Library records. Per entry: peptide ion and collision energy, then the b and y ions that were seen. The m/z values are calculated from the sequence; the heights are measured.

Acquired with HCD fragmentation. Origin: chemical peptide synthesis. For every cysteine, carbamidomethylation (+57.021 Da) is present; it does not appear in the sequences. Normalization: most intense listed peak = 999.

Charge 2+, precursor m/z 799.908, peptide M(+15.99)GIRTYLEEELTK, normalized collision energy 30
147.1128,500 <y1> / 248.1605,999 <y2> / 361.2445,416 <y3> / 490.2871,250 <y4> / 490.7471,166 <b8++> / 555.2684,416 <b9++>
619.3297,166 <y5> / 619.7897,500 <b10++> / 726.8556,250 <b12++> / 748.3723,83 <y6> / 851.4444,250 <b7> / 980.4870,333 <b8>
1109.5295,333 <b9> / 1238.5721,833 <b10> / 1351.6562,416 <b11> / 1452.7039,250 <b12>

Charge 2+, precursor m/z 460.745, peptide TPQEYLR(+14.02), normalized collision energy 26
189.1346,100 <y1> / 199.1077,80 <b2> / 302.2187,40 <y2> / 327.1663,10 <b3> / 361.6952,50 <y5++> / 410.2216,999 <y6++>
456.2089,20 <b4> / 465.2820,110 <y3> / 594.3246,230 <y4> / 722.3832,330 <y5> / 732.3563,10 <b6> / 819.4359,70 <y6>

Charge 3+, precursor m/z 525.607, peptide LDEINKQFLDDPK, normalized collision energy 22
147.1128,20 <y1> / 229.1183,300 <b2> / 244.1656,999 <y2> / 294.1554,10 <y5++> / 358.1609,120 <b3> / 359.1925,20 <y3>
367.6896,20 <y6++> / 421.2243,50 <b7++> / 431.7189,10 <y7++> / 471.2449,40 <b4> / 474.2195,60 <y4> / 494.7585,50 <b8++>
495.7664,20 <y8++> / 551.3006,40 <b9++> / 552.7878,90 <y9++> / 585.2878,10 <b5> / 587.3035,70 <y5> / 608.8140,20 <b10++>
609.3299,90 <y10++> / 666.3275,240 <b11++> / 673.8512,260 <y11++> / 713.3828,20 <b6> / 731.3646,200 <y12++> / 734.3719,40 <y6>
841.4414,30 <b7> / 862.4305,20 <y7> / 988.5098,30 <b8>

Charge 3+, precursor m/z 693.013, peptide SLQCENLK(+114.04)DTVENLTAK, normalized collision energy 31
147.1128,220 <y1> / 201.1234,669 <b2> / 218.1499,250 <y2> / 319.1976,370 <y3> / 329.1819,190 <b3> / 432.2816,120 <y4>
489.2126,60 <b4> / 546.3246,350 <y5> / 616.8277,220 <y10++> / 673.3698,80 <y11++> / 675.3672,809 <y6> / 730.3912,150 <y12++>
732.2981,60 <b6> / 774.4356,340 <y7> / 845.3822,190 <b7> / 874.9278,300 <y14++> / 875.4833,649 <y8> / 930.4438,509 <b15++>
938.9571,90 <y15++> / 990.5102,999 <y9> / 1232.6481,240 <y10>

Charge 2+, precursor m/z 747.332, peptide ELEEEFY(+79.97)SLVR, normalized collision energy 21
175.1190,320 <y1> / 243.1339,210 <b2> / 274.1874,270 <y2> / 372.1765,200 <b3> / 387.2714,100 <y3> / 432.7044,70 <y6++>
474.3035,360 <y4> / 497.2257,30 <y7++> / 501.2191,170 <b4> / 561.7470,230 <y8++> / 626.2683,500 <y9++> / 630.2617,240 <b5>
682.8103,70 <y10++> / 717.3331,779 <y5> / 777.3301,120 <b6> / 864.4016,999 <y6> / 993.4442,480 <y7> / 1020.3598,70 <b7>
1107.3918,20 <b8> / 1122.4867,400 <y8> / 1220.4758,80 <b9> / 1251.5293,270 <y9> / 1319.5443,80 <b10>

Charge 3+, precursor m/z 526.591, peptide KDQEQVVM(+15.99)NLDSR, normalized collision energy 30
175.1190,150 <y1> / 244.1292,50 <b2> / 262.1510,699 <y2> / 315.1481,225 <b5++> / 364.6823,87 <b6++> / 372.1878,50 <b3>
376.1738,137 <y6++> / 377.1779,462 <y3> / 414.2165,75 <b7++> / 425.7080,100 <y7++> / 475.2422,37 <y8++> / 487.7342,37 <b8++>
490.2620,187 <y4> / 501.2303,137 <b4> / 601.2977,25 <b10++> / 604.3049,762 <y5> / 629.2889,674 <b5> / 725.3356,87 <y12++>
728.3574,999 <b6> / 751.3403,924 <y6> / 827.4258,325 <b7> / 850.4088,237 <y7> / 949.4772,25 <y8> / 974.4612,25 <b8>
1088.5040,37 <b9>

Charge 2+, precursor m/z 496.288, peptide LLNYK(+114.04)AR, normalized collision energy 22
175.1190,40 <y1> / 227.1754,340 <b2> / 246.1561,60 <y2> / 341.2183,100 <b3> / 383.2037,200 <y5++> / 439.7458,150 <y6++>
488.2939,120 <y3> / 504.2816,30 <b4> / 651.3573,220 <y4> / 746.4196,50 <b5> / 765.4002,999 <y5> / 817.4567,20 <b6>
878.4843,90 <y6>

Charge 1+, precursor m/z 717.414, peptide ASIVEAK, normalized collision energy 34
147.1128,357 <y1> / 159.0764,71 <b2> / 218.1499,999 <y2> / 272.1605,904 <b3> / 347.1925,809 <y3> / 371.2289,595 <b4>
446.2609,809 <y4> / 500.2715,285 <b5> / 559.3450,166 <y5> / 646.3770,119 <y6>

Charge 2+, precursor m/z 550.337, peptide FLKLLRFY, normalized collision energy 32
182.0812,220 <y1> / 261.1598,130 <b2> / 386.2656,80 <b6++> / 420.2605,519 <y6++> / 476.8026,120 <y7++> / 485.2507,60 <y3>
502.3388,120 <b4> / 598.3348,420 <y4> / 711.4188,999 <y5> / 839.5138,979 <y6> / 952.5978,120 <y7>